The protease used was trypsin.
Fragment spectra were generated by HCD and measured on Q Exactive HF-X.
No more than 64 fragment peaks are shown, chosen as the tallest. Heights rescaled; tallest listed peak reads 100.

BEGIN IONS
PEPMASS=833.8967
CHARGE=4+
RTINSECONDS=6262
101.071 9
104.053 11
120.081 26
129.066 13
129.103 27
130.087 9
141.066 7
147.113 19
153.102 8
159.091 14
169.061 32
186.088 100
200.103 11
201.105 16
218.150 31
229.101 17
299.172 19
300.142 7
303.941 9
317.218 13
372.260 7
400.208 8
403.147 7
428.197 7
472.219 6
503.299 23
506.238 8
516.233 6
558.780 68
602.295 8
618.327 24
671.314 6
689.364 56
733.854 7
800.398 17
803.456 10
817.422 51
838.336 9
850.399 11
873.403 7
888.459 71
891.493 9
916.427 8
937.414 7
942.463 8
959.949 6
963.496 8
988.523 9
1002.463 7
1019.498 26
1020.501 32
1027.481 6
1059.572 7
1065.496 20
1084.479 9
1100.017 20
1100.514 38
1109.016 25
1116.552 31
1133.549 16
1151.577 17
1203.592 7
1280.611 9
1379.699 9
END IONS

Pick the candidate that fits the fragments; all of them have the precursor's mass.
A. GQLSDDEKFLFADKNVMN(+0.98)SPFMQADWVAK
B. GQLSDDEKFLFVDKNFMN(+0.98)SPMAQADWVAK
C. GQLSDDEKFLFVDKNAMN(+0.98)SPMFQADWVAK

Selected: B, GQLSDDEKFLFVDKNFMN(+0.98)SPMAQADWVAK. Counting the matched b and y ions gives 15 for A, 23 for B and 15 for C.

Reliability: 85%
Not ruled out: GQLSDDEKFLFVDKN(+0.98)FMNSPMAQADWVAK (prob. 10%)
Assignments for the first candidate: Q immonium = 101.071; M immonium = 104.053; F immonium = 120.081; y(1)-H2O = 129.103; y(1)-NH3 = 130.087; y(1) = 147.113; W immonium = 159.091; b(2)-NH3 = 169.061; b(2) = 186.088; int. AQ = 200.103; int. PM-CO = 201.105; y(2) = 218.150; int. PM = 229.101; b(3) = 299.172; y(3) = 317.218; y(7)-H2O++ = 400.208; b(8)-H2O++ = 428.197; int. ADWV = 472.219; y(4) = 503.299; y(10)++ = 558.780; y(11)++ = 602.295; y(5) = 618.327; y(6) = 689.364; y(7)-NH3 = 800.398; y(7) = 817.422; b(8) = 873.403; y(8) = 888.459; b(16)++ = 942.463; b(9)-H2O = 1002.463; y(9) = 1019.498; y(9) M+1 = 1020.501; b(18)++ = 1065.496; b(19)-H2O++ = 1100.017; y(19)++ = 1100.514; b(19)++ = 1109.016; y(10) = 1116.552; b(10) = 1133.549; y(11) = 1203.592; b(11) = 1280.611; b(12) = 1379.699